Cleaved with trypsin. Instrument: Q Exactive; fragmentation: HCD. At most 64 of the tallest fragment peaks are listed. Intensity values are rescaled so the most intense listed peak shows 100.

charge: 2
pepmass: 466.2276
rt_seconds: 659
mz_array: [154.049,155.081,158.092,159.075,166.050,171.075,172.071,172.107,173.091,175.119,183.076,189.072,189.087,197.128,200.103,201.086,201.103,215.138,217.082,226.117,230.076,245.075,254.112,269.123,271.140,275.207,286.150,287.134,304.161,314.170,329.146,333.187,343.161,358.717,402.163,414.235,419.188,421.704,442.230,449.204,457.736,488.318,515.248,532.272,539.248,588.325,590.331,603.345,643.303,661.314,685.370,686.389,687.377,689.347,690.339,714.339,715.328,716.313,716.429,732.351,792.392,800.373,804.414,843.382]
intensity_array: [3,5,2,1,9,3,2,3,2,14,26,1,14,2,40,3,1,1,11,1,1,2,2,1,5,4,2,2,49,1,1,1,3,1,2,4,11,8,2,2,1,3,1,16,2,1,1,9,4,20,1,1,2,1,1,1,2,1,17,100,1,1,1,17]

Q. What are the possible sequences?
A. AQAEIDER
Confidence: 99%

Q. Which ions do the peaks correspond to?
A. 175.119: y(1), 304.161: y(2), 419.188: y(3), 532.272: y(4), 661.314: y(5), 732.351: y(6), 200.103: b(2), 271.140: b(3), 158.092: y(1)-NH3, 286.150: y(2)-H2O, 287.134: y(2)-NH3, 402.163: y(3)-NH3, 515.248: y(4)-NH3, 643.303: y(5)-H2O, 714.339: y(6)-H2O, 715.328: y(6)-NH3, 843.382: y(7)-NH3, 421.704: y(7)-H2O^2, 183.076: b(2)-NH3, 254.112: b(3)-NH3, 172.107: a(2), 173.091: int. AE-CO, 201.086: int. AE, 217.082: int. DE-CO, 245.075: int. DE, 314.170: int. AEI, 329.146: int. QAE, 442.230: int. QAEI

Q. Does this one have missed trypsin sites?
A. Missed sites: 0.